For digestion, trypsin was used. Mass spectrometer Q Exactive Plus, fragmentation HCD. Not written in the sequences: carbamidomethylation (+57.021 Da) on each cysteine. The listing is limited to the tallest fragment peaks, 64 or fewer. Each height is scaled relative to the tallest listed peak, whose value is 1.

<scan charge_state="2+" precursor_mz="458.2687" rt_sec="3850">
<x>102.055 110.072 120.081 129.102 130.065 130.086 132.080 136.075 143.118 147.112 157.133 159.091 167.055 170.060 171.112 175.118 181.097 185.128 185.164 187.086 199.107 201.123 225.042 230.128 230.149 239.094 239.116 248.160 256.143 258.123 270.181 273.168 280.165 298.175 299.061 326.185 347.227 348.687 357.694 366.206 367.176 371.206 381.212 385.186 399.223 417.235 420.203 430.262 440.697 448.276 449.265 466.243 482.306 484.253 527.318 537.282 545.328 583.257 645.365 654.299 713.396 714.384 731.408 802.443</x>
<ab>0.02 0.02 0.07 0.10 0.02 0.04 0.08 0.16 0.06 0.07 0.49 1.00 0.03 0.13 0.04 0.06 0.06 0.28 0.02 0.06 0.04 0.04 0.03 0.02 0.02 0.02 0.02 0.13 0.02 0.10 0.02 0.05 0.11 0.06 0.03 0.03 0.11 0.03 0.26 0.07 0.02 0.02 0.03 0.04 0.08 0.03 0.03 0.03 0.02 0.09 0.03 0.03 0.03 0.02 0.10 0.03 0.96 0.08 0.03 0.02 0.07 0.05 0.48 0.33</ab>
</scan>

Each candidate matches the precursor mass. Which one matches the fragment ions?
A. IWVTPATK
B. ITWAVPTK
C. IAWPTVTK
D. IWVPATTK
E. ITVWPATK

C, which is IAWPTVTK.

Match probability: 99%
Peak annotations:
129.102  y1-H2O
130.086  y1-NH3
147.112  y1
157.133  a2
159.091  Imm-W
171.112  int(PT-CO)
181.097  int(PT-H2O)
185.128  b2
199.107  int(PT)
201.123  int(TV)
230.128  int(AW-CO)
230.149  y2-H2O
248.160  y2
258.123  int(AW)
273.168  y5(2+)
280.165  int(PTV-H2O)
298.175  int(PTV)
347.227  y3
357.694  y6-NH3(2+)
366.206  y6(2+)
367.176  int(WPT-H2O)
371.206  b3
385.186  int(WPT)
399.223  int(PTVT)
430.262  y4-H2O
448.276  y4
449.265  prec-H2O(2+)
484.253  int(WPTV)
527.318  y5-H2O
545.328  y5
713.396  y6-H2O
714.384  y6-NH3
731.408  y6
802.443  y7